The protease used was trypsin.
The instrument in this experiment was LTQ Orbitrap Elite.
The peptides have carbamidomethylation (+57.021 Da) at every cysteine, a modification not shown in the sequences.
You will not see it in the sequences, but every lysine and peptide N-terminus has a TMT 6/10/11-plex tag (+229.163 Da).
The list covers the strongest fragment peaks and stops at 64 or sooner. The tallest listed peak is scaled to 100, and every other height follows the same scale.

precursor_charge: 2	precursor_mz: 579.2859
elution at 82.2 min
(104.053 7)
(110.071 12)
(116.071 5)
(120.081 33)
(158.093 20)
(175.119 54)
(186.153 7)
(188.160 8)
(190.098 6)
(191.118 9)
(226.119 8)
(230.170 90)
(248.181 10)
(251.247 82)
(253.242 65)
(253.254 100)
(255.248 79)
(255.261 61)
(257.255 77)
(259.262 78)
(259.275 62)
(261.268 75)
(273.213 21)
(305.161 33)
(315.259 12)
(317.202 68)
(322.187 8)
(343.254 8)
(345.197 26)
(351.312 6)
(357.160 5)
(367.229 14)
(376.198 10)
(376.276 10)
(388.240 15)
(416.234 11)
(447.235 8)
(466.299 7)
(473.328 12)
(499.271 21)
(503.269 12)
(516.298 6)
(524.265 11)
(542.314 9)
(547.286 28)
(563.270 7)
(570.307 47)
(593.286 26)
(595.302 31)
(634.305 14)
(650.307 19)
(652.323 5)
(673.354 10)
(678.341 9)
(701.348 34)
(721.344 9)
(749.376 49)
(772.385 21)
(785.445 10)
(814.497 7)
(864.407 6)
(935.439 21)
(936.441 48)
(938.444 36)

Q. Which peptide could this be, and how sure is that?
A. DAM[Oxidation]AMAFR (prob. 99%)

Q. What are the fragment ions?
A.
y(1): 175.119
y(2): 322.187
y(4): 524.265
y(5): 595.302
b(1): 345.197
b(2): 416.234
b(3): 563.270
b(4): 634.305
y(1)-NH3: 158.093
y(2)-NH3: 305.161
y(3)-NH3: 376.198
y(6)-CH4SO: 678.341
y(7)-CH4SO: 749.376
b(3)-CH4SO: 499.271
b(4)-CH4SO: 570.307
b(5)-CH4SO: 701.348
b(6)-CH4SO: 772.385
a(1): 317.202
a(2): 388.240
precursor-CH4SO 2+: 547.286
imm M: 104.053
imm F: 120.081
cleaved tag: 230.170

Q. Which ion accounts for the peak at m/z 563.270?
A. m/z 563.270 is identified as b(3), representing the first 3 residues (DAM), charge 1+.

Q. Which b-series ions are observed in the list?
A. b1, b2, b3 and b4.

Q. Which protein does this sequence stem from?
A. EF-hand domain-containing protein (MGAL_10B011528, A0A8B6BJ02), residues 49 to 56; the same sequence is also encoded elsewhere (other genes: 1).

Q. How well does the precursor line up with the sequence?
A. Expected m/z 579.2859; deviation 0.0 ppm.